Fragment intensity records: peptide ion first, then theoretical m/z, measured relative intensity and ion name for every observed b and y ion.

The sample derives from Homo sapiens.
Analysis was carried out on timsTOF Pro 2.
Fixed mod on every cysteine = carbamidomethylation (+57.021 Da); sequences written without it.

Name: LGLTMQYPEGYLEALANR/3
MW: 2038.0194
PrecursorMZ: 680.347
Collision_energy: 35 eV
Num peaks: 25
272.6637 43 y5^2
284.1969 44 b3
289.1619 26 y2
360.1990 40 y3
393.7271 47 y7^2
473.2831 63 y4
516.2850 8 b5
544.3202 65 y5
616.8171 23 y11^2
644.3436 23 b6
673.3628 100 y6
698.3488 24 y12^2
762.3781 32 y13^2
786.4468 27 y7
807.4069 42 b7
904.4597 22 b8
949.5101 32 y8
1006.5316 32 y9
1033.5023 24 b9
1090.5238 18 b10
1135.5742 12 y10
1232.6270 40 y11
1253.5870 4 b11
1395.6903 19 y12
1566.7509 19 b14

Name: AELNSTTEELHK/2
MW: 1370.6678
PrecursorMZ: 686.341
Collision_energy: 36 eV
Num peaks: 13
201.0870 100 b2
284.1717 42 y2
314.1711 22 b3
397.2558 38 y3
428.2140 34 b4
526.2984 32 y4
616.2937 24 b6
655.3409 34 y5
756.3887 44 y6
857.4363 37 y7
944.4683 30 y8
1058.5112 24 y9
1171.5953 7 y10

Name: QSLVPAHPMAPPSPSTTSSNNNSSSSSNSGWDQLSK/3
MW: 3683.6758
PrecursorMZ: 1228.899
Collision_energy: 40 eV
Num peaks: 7
428.2504 100 b4
920.4472 43 y8
1032.5295 26 b10
1121.5222 34 y10
1186.5153 71 y23^2
1313.6671 23 b13
1469.6503 62 y14

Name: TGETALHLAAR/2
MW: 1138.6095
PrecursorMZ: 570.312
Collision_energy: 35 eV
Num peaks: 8
317.1932 64 y3
430.2773 73 y4
567.3362 34 y5
680.4202 33 y6
751.4573 71 y7
852.5050 100 y8
981.5476 10 y9
1038.5691 76 y10

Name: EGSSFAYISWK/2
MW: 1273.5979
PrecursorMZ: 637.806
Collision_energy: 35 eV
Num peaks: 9
333.1921 30 y2
361.1354 72 b4
420.2242 100 y3
508.2038 7 b5
533.3082 42 y4
696.3715 65 y5
767.4086 26 y6
914.4771 35 y7
1001.5091 6 y8

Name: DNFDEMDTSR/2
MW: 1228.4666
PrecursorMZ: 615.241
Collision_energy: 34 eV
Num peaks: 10
230.0771 33 b2
262.1510 12 y2
363.1987 37 y3
377.1456 29 b3
478.2256 100 y4
492.1725 42 b4
609.2661 81 y5
738.3087 44 y6
853.3356 70 y7
1000.4041 46 y8